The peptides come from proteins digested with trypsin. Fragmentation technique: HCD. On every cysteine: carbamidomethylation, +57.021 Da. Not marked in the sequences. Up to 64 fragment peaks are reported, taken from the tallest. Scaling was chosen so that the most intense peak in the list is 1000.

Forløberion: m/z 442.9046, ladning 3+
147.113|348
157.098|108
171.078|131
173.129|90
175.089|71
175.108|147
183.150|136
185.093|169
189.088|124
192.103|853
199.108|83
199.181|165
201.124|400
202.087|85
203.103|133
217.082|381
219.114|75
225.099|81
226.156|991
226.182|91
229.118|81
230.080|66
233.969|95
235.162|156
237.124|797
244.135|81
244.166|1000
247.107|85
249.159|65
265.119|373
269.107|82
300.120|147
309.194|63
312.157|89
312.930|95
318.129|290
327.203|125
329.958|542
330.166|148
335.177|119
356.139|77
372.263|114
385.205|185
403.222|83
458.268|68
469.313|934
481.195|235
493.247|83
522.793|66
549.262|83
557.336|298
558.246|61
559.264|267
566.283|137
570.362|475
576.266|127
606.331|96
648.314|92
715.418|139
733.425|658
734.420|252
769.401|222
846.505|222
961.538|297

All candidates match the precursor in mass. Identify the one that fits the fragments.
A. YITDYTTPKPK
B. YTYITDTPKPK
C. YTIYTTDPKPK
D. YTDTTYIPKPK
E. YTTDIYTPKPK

It is E, YTTDIYTPKPK.

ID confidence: 99%
Ion assignments: y1 (147.113), y2 (244.166), y3 (372.263), y4 (469.313), y4++ (235.162), y5 (570.362), y6 (733.425), y7 (846.505), y8 (961.538), b2 (265.119), b4 (481.195), y2-H2O (226.156), y6-H2O (715.418), y9-H2O++ (522.793), b2-H2O (247.107), b5-H2O (576.266), a2 (237.124), int. TT-CO (175.108), int. TT-H2O (185.093), int. TD-CO (189.088), int. TP (199.108), int. DI-CO (201.124), int. TT (203.103), int. TD (217.082), int. DI (229.118), int. TTD-H2O (300.120), int. TPK-H2O (309.194), int. TDI-H2O (312.157), int. TTD (318.129), int. TPK (327.203), int. TDI (330.166)